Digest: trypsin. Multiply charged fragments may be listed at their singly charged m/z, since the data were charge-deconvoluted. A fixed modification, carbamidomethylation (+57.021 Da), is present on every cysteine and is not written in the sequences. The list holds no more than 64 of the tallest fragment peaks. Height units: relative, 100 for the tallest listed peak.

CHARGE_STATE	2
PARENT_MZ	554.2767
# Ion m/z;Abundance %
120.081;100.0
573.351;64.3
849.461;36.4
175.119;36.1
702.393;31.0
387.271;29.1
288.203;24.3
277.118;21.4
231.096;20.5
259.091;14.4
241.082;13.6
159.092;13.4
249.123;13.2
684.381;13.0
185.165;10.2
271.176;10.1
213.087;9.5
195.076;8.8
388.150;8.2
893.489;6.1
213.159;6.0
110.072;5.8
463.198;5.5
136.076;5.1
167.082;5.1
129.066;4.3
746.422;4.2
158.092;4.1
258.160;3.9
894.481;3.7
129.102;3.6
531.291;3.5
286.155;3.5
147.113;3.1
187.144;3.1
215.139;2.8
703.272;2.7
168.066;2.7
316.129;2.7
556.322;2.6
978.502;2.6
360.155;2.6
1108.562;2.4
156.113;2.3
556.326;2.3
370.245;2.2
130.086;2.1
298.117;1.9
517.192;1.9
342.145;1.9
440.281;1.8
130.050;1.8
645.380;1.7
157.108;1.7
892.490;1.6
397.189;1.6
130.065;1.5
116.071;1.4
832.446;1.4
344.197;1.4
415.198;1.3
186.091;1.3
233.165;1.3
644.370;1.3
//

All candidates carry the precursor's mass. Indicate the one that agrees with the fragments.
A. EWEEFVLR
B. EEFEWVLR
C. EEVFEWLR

B, EEFEWVLR.

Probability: 99%
Matched peaks:
120.08	imm F
573.35	y4
849.46	y6
175.12	y1
702.39	y5
387.27	y3
288.20	y2
277.12	EF internal
231.10	a2
259.09	b2
241.08	b2-H2O
159.09	imm W
249.12	EF-CO internal
684.38	y5-H2O
185.17	VL-CO internal
271.18	y2-NH3
388.15	b3-H2O
213.16	VL internal
463.20	FEW internal
158.09	y1-NH3
258.16	WV-CO internal
286.16	WV internal
703.27	b5-H2O
316.13	EW internal
978.50	y7
556.33	y4-NH3
370.25	y3-NH3
298.12	EW-H2O internal
517.19	b4-H2O
157.11	y1-H2O
397.19	EWV-H2O internal
415.20	EWV internal